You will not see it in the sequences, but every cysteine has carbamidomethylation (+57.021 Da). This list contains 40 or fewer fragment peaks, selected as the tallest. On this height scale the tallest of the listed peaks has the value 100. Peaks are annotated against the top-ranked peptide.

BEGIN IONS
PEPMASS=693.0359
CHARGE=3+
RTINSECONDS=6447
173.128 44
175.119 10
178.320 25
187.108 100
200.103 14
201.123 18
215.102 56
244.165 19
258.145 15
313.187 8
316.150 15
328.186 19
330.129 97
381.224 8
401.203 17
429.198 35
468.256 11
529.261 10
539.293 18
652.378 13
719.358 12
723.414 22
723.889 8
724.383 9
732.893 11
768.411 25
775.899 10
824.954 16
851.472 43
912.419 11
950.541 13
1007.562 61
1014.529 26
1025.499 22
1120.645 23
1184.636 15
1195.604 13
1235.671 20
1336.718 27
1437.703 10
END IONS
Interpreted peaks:
* 244.165 = y2+ +PK
* 381.224 = y3+ +H
* 468.256 = y4+ +S
* 539.293 = y5+ +A
* 652.378 = y6+ +L
* 723.414 = y7+ +A
* 851.472 = y8+ +Q
* 950.541 = y9+ +V
* 1007.562 = y10+ +G
* 1120.645 = y11+ +L
* 1235.671 = y12+ +D
* 1336.718 = y13+ +T
* 732.893 = y14++ +Q
* 768.411 = y15++ +A
* 824.954 = y16++ +I
* 215.102 = b2+ +DV
* 330.129 = b3+ +D
* 429.198 = b4+ +V
* 723.889 = y14-H2O++
* 724.383 = y14-NH3++
* 187.108 = a2+
* 401.203 = a4+
* 200.103 = internal AQ
* 313.187 = internal IAQ
* 328.186 = internal DVI
Best match: DVDVIAQTDLGVQALASHPK
Reliability: strong
Also possible: DVDVLAQTDLGVQALASHPK - very weak
The sequence fits with Ile and with Leu.
PTMs: none
Elemental formula: C90H149N25O31
Bonds covered: 17 of 19
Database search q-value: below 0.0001
Order not shown by the fragments: D1-V2, P19-K20

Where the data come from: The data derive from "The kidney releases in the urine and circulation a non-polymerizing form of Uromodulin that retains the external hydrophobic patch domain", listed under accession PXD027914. The sample: organism: Homo sapiens; method: Orbitrap Fusion Lumos, trypsin digest, EThcD. The peptides come from proteins digested with trypsin. For these spectra the fragmentation method was HCD.